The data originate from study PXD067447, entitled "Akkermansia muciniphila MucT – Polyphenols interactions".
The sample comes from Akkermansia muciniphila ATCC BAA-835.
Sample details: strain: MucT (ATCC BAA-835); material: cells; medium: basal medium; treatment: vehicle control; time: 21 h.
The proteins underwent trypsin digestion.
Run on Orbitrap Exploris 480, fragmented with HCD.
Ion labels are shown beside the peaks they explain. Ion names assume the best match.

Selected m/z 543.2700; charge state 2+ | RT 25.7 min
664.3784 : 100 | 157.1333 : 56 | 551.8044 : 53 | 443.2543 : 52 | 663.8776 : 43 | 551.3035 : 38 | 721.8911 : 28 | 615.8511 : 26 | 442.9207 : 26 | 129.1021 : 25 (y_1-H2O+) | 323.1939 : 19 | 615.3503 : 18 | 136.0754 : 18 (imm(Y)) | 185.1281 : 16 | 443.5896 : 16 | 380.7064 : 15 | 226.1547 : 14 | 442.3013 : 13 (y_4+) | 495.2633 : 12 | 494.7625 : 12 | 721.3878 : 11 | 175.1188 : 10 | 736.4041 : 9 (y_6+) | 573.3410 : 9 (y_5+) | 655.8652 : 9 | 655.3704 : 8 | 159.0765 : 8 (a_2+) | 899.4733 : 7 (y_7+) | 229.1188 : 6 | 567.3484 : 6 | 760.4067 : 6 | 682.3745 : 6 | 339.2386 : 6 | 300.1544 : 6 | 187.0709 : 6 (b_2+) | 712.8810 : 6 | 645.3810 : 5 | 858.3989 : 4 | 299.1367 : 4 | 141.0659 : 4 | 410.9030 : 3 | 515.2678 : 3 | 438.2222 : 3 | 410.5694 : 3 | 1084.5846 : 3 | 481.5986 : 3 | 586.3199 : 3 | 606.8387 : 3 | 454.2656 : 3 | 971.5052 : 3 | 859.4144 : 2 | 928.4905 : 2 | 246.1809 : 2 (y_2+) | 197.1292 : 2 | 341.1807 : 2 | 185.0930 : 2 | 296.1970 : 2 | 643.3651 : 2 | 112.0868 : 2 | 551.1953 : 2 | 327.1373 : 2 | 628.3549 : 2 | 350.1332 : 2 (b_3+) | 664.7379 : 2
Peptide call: GEYYMPVVK - very likely
Modifications: none
Calculated monoisotopic mass: 1084.5263 Da
Explained intensity: 12%
Bond coverage: 5 of 8
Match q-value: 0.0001
Source protein: Alanine racemase (Amuc_2011, B2UP50)
Protein's organism: Akkermansia muciniphila
Neutral mass: 1084.525 Da
Residues the ladder does not order: G1-E2, P6-V7, V8-K9